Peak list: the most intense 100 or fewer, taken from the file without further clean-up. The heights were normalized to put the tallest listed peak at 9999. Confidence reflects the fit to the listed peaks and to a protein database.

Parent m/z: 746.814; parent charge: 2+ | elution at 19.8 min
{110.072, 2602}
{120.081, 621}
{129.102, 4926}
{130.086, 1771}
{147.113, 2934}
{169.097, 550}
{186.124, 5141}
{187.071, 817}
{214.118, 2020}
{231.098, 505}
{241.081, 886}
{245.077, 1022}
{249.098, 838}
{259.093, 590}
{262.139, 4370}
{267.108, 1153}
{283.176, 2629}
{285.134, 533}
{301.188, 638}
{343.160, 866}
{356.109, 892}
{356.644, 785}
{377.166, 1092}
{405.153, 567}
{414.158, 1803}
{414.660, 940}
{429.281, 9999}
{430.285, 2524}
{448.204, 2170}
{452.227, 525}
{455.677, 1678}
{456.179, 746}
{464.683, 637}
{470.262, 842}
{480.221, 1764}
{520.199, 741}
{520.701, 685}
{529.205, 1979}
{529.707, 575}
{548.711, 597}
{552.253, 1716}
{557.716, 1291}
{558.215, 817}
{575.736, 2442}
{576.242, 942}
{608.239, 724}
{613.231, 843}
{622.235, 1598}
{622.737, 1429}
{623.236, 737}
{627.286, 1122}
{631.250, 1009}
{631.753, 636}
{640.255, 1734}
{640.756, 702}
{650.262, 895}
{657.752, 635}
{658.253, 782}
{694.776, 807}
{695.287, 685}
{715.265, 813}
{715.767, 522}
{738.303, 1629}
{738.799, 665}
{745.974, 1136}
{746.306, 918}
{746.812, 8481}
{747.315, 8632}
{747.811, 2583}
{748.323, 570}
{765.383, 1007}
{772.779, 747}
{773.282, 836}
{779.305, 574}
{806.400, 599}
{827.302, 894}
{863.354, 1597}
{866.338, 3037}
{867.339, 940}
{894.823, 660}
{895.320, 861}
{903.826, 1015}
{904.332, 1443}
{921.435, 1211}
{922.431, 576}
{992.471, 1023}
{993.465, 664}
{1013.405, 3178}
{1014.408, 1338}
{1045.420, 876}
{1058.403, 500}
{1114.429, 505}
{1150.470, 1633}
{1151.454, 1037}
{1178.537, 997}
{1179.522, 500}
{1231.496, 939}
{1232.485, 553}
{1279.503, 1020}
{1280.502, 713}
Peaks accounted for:
y1 147.113
y2 262.139
y3 377.166
y4 448.204
y6 650.262
y7 779.305
y8 866.338
y9 1013.405
y10 1150.470
y10++ 575.736
y11 1279.503
y11++ 640.255
b2 214.118
b3 343.160
b4 480.221
b5 627.286
b9 1045.420
b11 1231.496
y1-H2O 129.102
y1-NH3 130.086
y11-H2O++ 631.250
a2 186.124
a4 452.227
precursor-NH3++ 738.303
precursor++ 746.812
Imm-H 110.072
Imm-F 120.081
y10++ iso1 576.242
y11-H2O++ iso1 631.753
y11++ iso1 640.756
precursor-NH3++ iso1 738.799
precursor++ iso1 747.315
precursor++ iso2 747.811
y8 iso1 867.339
y9 iso1 1014.408
y11 iso1 1280.502
Best candidate: NVEHFSESDADDK (prob. 99%)
PTMs: none
Chemical formula: C61H89N17O27
Bonds covered: 10 of 12
Precursor neutral mass: 1491.613 Da
Likely also present: EREHC(+57.02)DTEGEADDFDPGKK, 3+, precursor 745.65. Ions: y4 429.281, b4 552.253, y7 806.400, y8 921.435, y9 992.471, y11 1178.537

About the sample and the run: In terms of species, the sample is from Homo sapiens. Conditions of this sample: material: peripheral blood mononuclear cell nuclear extract; treatment: none (nuclear proteome); extract: nuclear extract, FASP digest; method: label-free, SAX fractionation; fraction: SAX pH 3. Fragmentation = HCD.